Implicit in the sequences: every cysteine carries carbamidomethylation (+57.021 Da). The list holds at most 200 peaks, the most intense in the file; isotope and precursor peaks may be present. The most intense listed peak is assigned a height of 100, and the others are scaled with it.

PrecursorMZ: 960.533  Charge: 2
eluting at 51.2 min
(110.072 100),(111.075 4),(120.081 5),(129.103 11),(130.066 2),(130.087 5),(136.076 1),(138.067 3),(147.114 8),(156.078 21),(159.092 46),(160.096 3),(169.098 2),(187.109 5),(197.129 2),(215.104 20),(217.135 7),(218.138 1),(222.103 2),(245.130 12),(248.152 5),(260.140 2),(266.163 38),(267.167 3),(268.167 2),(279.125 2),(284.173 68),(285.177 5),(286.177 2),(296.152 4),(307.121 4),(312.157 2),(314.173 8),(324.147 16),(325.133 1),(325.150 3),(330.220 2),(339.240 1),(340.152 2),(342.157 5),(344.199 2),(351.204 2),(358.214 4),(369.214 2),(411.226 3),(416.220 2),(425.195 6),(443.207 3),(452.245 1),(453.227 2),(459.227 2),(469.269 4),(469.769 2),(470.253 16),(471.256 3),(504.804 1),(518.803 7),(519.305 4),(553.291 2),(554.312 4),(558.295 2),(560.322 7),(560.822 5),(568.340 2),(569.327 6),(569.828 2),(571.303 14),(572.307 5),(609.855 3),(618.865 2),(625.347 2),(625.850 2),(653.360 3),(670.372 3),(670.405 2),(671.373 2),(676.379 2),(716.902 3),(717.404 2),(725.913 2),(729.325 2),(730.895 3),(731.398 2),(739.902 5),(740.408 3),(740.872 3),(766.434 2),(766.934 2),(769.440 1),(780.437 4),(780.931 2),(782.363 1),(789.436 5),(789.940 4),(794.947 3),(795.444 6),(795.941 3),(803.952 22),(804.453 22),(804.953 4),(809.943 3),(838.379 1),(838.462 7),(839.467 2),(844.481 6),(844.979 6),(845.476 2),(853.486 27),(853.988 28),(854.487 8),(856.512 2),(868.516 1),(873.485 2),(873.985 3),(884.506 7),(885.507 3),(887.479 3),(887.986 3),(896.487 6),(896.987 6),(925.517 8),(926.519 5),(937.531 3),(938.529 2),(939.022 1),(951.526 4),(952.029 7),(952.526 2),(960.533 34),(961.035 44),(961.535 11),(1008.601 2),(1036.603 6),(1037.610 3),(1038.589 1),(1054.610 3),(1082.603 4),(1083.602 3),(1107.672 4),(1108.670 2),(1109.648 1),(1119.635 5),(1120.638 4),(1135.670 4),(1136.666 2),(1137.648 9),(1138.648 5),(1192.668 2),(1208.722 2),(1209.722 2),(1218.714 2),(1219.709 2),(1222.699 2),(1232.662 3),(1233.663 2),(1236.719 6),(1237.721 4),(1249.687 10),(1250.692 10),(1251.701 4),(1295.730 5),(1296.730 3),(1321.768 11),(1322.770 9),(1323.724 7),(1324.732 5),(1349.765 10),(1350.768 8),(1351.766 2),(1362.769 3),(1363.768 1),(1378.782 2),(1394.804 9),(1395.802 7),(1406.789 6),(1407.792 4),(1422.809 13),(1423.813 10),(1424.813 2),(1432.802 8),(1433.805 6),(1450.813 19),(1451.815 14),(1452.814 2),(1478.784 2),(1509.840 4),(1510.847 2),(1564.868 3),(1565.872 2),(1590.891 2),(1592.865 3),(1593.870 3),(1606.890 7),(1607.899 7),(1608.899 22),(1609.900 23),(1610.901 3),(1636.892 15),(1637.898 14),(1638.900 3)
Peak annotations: 110.072 is immonium H; 111.075 is immonium H isotope; 120.081 is immonium F; 129.103 is y1-H2O+; 130.087 is y1-NH3+; 147.114 is y1+; 159.092 is immonium W; 160.096 is immonium W isotope; 169.098 is internal-PA; 187.109 is a2+; 197.129 is internal-VP; 215.104 is b2+; 217.135 is internal-PF-CO; 218.138 is internal-PF-CO isotope; 245.130 is internal-PF; 266.163 is y2-H2O+; 267.167 is y2-H2O+ isotope; 268.167 is internal-PAV; 284.173 is y2+; 285.177 is y2+ isotope; 286.177 is y2+ 2nd isotope; 296.152 is internal-WH-CO; 312.157 is internal-DVP; 314.173 is b3+; 324.147 is internal-WH; 325.150 is internal-WH isotope; 344.199 is internal-VPF; 358.214 is internal-PFI; 369.214 is internal-TPAV; 411.226 is b4+; 425.195 is internal-TWH; 452.245 is y3-H2O+; 453.227 is y3-NH3+; 459.227 is internal-DVPF; 470.253 is y3+; 471.256 is y3+ isotope; 553.291 is y4-H2O+; 558.295 is b5+; 571.303 is y4+; 572.307 is y4+ isotope; 625.347 is y11++; 625.850 is b12++; 670.372 is y5+; 671.373 is y5+ isotope; 716.902 is b14-H2O++; 717.404 is b14-H2O++ isotope; 725.913 is b14++; 794.947 is y14-H2O++; 795.444 is y14-NH3++; 795.941 is y14-NH3++ isotope; 803.952 is y14++; 804.453 is y14++ isotope; 804.953 is y14++ 2nd isotope; 809.943 is b15-H2O++; 838.462 is y7+; 839.467 is y7+ isotope; 844.481 is y15-H2O++; 844.979 is y15-NH3++; 845.476 is y15-NH3++ isotope; 853.486 is y15++; 853.988 is y15++ isotope; 854.487 is y15++ 2nd isotope; 856.512 is a8+; 884.506 is b8+; 885.507 is b8+ isotope; 887.479 is b16++; 887.986 is b16++ isotope; 951.526 is p-H2O++; 952.029 is p-H2O++ isotope; 952.526 is p-H2O++ 2nd isotope; 960.533 is p++; 961.035 is p++ isotope; 961.535 is p++ 2nd isotope; 1054.610 is a10+; 1082.603 is b10+; 1083.602 is b10+ isotope; 1192.668 is y10+; 1222.699 is a12+; 1249.687 is y11+; 1250.692 is b12+; 1251.701 is b12+ isotope; 1321.768 is a13+; 1322.770 is a13+ isotope; 1349.765 is b13+; 1350.768 is b13+ isotope; 1351.766 is b13+ 2nd isotope; 1362.769 is y12+; 1363.768 is y12+ isotope; 1422.809 is a14+; 1423.813 is a14+ isotope; 1424.813 is a14+ 2nd isotope; 1432.802 is b14-H2O+; 1433.805 is b14-H2O+ isotope; 1450.813 is b14+; 1451.815 is b14+ isotope; 1452.814 is b14+ 2nd isotope; 1509.840 is y13+; 1510.847 is y13+ isotope; 1606.890 is y14+; 1607.899 is y14+ isotope; 1608.899 is a15+; 1609.900 is a15+ isotope; 1610.901 is a15+ 2nd isotope; 1636.892 is b15+; 1637.898 is b15+ isotope; 1638.900 is b15+ 2nd isotope
Potential peptides:
1) VDVPFIGRPTPAVTWHK	99%
PTMs: none | Formula: C91H138N24O22 | Intensity explained: 75% | Cleavages seen: 13 of 16 | Precursor neutral mass: 1919.051 Da | Stretches of unproven order: V1-D2, P9-T10, P11-A12

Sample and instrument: Origin (species): Homo sapiens. Digestion of the proteins employed trypsin. Precursors were fragmented using HCD.